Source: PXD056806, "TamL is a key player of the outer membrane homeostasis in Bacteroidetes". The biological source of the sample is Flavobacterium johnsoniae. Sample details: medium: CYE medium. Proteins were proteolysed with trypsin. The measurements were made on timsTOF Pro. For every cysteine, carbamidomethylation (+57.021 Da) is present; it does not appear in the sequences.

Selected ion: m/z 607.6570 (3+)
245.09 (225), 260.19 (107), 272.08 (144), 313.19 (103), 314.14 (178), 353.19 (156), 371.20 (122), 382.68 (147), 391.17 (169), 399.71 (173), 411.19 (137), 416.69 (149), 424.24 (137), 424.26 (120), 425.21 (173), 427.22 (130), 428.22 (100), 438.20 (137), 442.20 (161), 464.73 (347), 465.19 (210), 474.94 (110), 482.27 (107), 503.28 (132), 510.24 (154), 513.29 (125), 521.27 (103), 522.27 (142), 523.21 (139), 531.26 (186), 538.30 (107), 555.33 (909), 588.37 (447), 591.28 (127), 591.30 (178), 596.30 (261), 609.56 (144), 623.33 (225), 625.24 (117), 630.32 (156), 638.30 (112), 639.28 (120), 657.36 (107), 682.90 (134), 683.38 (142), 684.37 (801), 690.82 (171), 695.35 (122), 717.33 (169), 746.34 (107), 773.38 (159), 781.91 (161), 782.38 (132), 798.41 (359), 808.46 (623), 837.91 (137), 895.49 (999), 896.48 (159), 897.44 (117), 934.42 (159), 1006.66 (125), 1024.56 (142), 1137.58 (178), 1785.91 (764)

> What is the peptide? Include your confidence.
KNQALENQSGYNTIIK
Confidence: almost certain, 99%

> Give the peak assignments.
260.19: y2, 313.19: int(QAL), 371.20: b3, 399.71: b7²⁺, 424.24: b4-H2O, 425.21: b4-NH3, 428.22: int(ALEN), 503.28: y9-H2O²⁺, 538.30: b5-NH3, 555.33: b5, 588.37: y5, 684.37: b6, 798.41: b7, 808.46: y7, 837.91: b15²⁺, 895.49: y8, 1137.58: y10

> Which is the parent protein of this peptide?
Fjo24 (fjo24, Q8KRM9), residues 1034 to 1049.

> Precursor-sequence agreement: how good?
theoretical_mz=607.6549; error=+3.5 ppm.